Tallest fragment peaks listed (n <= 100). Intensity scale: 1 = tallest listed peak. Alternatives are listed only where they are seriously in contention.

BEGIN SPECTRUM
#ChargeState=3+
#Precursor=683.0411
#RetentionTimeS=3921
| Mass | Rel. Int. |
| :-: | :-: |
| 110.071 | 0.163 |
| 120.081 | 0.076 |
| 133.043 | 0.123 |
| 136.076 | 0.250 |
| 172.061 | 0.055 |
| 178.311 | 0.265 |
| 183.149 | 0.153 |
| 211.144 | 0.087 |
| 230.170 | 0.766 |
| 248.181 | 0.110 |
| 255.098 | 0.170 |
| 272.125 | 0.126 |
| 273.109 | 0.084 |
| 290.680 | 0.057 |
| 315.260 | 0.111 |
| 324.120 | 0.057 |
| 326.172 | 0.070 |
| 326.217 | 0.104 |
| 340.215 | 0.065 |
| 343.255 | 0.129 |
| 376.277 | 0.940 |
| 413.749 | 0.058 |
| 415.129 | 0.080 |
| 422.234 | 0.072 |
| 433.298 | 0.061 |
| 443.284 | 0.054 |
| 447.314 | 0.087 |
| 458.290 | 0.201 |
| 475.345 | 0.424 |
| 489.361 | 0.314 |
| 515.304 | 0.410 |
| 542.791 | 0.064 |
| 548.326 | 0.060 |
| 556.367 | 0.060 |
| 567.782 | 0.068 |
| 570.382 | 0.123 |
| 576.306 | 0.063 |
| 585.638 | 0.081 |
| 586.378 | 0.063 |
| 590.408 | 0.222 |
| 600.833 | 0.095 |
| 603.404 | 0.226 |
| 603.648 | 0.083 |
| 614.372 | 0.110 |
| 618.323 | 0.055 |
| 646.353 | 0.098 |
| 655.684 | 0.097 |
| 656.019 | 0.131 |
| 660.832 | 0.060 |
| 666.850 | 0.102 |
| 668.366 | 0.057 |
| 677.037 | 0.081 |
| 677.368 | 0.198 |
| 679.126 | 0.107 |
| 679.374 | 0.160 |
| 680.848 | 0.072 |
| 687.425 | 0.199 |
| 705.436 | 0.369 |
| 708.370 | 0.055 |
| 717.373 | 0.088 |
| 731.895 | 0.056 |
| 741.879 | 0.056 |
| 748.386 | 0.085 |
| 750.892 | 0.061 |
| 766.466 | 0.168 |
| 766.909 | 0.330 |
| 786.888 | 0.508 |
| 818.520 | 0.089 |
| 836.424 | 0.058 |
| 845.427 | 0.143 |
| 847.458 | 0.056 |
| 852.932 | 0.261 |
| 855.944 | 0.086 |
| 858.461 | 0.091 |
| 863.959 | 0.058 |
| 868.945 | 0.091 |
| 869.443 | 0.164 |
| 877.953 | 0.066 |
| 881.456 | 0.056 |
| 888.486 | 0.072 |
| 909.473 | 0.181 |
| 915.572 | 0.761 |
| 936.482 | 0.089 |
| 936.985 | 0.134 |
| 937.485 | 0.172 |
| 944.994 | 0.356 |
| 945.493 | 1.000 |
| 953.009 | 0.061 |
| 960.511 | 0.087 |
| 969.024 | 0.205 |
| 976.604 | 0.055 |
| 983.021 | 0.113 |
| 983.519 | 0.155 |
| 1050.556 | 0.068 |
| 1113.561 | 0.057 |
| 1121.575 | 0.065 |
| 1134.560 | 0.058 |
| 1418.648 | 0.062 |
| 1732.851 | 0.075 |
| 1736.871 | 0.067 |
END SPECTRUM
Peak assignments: no ion series assigned
Top hit: no peptide assigned

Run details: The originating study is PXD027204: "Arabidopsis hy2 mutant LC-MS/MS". Sample species: Arabidopsis thaliana. Digested with trypsin. MS/MS on Orbitrap Fusion Lumos, fragmentation by HCD.